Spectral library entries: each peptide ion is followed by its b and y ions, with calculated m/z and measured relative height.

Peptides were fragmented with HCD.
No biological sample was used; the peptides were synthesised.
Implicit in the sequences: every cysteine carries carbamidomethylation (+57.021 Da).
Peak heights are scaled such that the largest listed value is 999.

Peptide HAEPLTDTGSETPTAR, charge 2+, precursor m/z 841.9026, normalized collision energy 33
175.119	80	y1
209.103	759	b2
338.146	460	b3
444.257	100	y4
545.304	110	y5
548.283	30	b5
673.333	70	y13²⁺
674.347	30	y6
761.379	30	y7
764.357	50	b7
818.400	80	y8
919.448	260	y9
1034.475	140	y10
1135.523	190	y11
1248.607	60	y12
1345.659	999	y13
1474.702	320	y14
1545.739	160	y15

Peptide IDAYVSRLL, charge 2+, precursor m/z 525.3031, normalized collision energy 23
132.102	40	y1
229.118	709	b2
245.186	50	y2
300.155	490	b3
375.729	30	y6²⁺
401.287	70	y3
403.214	100	b7²⁺
411.248	60	y7²⁺
459.756	60	b8²⁺
463.219	160	b4
468.761	10	y8²⁺
488.319	649	y4
562.287	80	b5
587.388	949	y5
750.451	599	y6
805.420	110	b7
821.488	999	y7
918.504	70	b8
936.515	559	y8

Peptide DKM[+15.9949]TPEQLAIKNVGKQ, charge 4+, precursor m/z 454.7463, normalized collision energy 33
147.076	999	y1
196.086	30	b3²⁺
216.134	40	y4²⁺
244.129	310	b2
275.171	170	y2
295.136	70	b5²⁺
324.206	60	y9³⁺
332.193	440	y3
337.203	320	y6²⁺
359.657	130	b6²⁺
391.165	110	b3
393.745	300	y7²⁺
423.687	30	b7²⁺
429.264	709	y8²⁺
431.261	230	y4
442.258	100	y12³⁺
485.806	480	y9²⁺
492.212	729	b4
545.304	519	y5
549.835	90	y10²⁺
557.303	40	b15³⁺
662.883	80	y12²⁺
673.399	549	y6
718.308	160	b6
786.483	220	y7
846.366	80	b7
857.520	220	y8
970.604	50	y9